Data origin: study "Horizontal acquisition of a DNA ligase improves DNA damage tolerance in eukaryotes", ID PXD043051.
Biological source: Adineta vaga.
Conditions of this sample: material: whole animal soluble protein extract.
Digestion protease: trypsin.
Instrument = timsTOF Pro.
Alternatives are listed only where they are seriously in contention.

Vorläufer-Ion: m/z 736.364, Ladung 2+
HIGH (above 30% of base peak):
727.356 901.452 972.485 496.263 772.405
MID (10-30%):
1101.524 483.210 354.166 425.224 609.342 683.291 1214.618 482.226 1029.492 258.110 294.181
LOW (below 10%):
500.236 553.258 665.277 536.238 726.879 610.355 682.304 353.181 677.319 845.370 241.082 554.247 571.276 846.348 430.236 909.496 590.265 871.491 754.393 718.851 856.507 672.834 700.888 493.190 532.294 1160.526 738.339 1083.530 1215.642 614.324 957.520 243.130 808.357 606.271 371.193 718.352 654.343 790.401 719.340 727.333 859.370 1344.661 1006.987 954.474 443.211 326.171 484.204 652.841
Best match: QELEAEYLAMFK
Probability: 0.99
Mods: none | Formula: C67H102N14O21S | Monoisotopic mass: 1470.7065 Da | Intensity explained: 76% | Cleavages seen: 9 of 11 | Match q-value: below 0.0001 | Measured neutral mass: 1470.713 Da
Interpreted peaks:
241.082,b2-NH3
258.110,b2
294.181,y2
353.181,b3-H2O
354.166,b3-NH3
371.193,b3
425.224,y3
443.211,internal ELEA
482.226,b4-H2O
483.210,b4-NH3
496.263,y4
500.236,b4
553.258,b5-H2O
554.247,b5-NH3
571.276,b5
609.342,y5
682.304,b6-H2O
683.291,b6-NH3
727.356,p-H2O²⁺
772.405,y6
845.370,b7-H2O
846.348,b7-NH3
901.452,y7
954.474,y8-H2O
972.485,y8
1029.492,b9-H2O
1083.530,y9-H2O
1101.524,y9
1160.526,b10-H2O
1214.618,y10